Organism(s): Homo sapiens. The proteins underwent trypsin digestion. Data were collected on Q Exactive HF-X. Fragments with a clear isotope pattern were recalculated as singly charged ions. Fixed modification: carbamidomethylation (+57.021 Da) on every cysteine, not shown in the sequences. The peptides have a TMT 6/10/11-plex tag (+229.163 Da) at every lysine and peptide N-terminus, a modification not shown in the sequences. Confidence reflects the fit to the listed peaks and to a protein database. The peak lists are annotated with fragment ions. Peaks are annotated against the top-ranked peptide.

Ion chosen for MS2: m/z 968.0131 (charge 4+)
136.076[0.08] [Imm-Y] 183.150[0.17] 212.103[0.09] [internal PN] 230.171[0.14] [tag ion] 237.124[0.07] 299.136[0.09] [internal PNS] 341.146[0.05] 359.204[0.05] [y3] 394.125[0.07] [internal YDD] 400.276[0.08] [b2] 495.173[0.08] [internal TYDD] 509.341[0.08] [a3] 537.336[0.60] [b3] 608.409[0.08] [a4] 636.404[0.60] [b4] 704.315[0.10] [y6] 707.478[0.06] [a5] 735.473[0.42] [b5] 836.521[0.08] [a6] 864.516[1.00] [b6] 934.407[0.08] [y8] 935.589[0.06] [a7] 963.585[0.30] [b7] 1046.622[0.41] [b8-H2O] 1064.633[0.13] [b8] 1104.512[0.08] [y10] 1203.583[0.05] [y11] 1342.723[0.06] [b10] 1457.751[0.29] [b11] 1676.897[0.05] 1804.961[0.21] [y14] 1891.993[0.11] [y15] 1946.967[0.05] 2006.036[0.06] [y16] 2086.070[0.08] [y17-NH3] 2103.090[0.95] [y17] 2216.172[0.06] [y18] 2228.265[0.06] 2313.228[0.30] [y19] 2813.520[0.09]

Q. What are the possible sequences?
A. GLHVVEVTYDDVPIPNSPFKVAVTEGCQPSR
Confidence in the match: near certain, 99%